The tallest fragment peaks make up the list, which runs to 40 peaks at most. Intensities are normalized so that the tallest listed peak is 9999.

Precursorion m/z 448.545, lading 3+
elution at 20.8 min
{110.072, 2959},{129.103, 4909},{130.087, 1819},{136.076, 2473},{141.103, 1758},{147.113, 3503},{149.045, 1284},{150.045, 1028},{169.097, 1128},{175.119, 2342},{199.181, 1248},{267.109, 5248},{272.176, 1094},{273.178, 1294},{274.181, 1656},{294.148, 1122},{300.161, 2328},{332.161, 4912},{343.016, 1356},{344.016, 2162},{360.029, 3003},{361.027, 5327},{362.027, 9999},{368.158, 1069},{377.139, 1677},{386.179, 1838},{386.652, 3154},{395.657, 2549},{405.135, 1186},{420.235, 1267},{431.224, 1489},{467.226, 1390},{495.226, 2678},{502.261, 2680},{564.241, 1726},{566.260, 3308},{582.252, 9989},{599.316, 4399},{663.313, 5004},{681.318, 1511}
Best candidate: HETVDVPASNM(ox)K, probability 0.99
Modified residues: oxidation on M11 | Theoretical neutral mass: 1342.6187 Da | Backbone bonds with an ion: 9 of 11 | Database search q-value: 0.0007 | Protein match: Small ribosomal subunit protein uS8 (rpsH, Q18CH0) | Location: 22-33 | Taxon: Clostridioides difficile | Measured neutral mass: 1342.613 Da | Stretches of unproven order: H1-E2, S9-N10
Ions assigned: 110.072 imm(H); 129.103 y1-H2O; 130.087 y1-NH3; 141.103 internal PA-CO; 147.113 y1; 169.097 internal PA; 267.109 b2; 294.148 y2; 300.161 y6-CH4SO++; 332.161 y6++; 368.158 b3; 431.224 y4-CH4SO; 467.226 b4; 495.226 y4; 502.261 y5-CH4SO; 564.241 b5-H2O; 566.260 y5; 582.252 b5; 599.316 y6-CH4SO; 663.313 y6; 681.318 b6

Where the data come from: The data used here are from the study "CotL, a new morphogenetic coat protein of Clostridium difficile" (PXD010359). Species sampled: Clostridioides difficile 630. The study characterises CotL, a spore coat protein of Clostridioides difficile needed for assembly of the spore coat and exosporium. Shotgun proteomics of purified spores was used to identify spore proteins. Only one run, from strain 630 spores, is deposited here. Sample details: strain: 630; material: spores; extract: total spore proteins, urea 8 M. Protease for the digest: trypsin. For these measurements the instrument was Q Exactive HF and fragmentation was done by HCD.